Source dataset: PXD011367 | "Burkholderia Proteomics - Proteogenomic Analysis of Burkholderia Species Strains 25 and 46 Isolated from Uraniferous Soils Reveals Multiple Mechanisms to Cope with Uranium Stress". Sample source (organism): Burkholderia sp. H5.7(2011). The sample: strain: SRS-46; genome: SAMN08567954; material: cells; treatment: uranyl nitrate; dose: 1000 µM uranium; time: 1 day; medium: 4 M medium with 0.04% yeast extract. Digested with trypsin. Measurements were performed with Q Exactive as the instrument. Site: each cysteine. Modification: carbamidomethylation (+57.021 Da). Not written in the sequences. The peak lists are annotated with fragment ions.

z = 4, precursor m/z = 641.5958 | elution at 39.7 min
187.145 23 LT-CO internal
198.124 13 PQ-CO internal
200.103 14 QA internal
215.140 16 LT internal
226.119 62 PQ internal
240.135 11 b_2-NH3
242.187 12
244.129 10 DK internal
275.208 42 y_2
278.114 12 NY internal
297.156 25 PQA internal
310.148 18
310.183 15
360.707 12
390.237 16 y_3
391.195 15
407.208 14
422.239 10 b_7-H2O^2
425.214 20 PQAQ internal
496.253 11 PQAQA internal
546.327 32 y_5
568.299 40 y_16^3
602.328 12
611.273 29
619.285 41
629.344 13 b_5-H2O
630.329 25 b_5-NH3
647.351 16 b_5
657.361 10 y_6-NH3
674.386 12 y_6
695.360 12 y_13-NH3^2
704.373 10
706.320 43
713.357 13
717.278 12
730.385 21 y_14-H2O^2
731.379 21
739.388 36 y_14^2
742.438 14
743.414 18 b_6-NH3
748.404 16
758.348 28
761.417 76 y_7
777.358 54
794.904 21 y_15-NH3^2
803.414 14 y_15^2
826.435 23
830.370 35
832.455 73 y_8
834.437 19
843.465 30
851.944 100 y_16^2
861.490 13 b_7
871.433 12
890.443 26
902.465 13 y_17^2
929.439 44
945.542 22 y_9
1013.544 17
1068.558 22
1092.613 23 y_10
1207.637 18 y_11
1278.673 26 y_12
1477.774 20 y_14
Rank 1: QKNYLLTPQAQADFLASQGVDKK, 0.99
Mods: none
Elemental formula: C114H183N31O36
Monoisotopic mass: 2562.3442 Da
Intensity explained: 61%
Bond coverage: 15 of 22
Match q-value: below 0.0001
Measured neutral mass: 2562.354 Da
Stretches of unproven order: Q1-L5, A10-Q11, G19-V20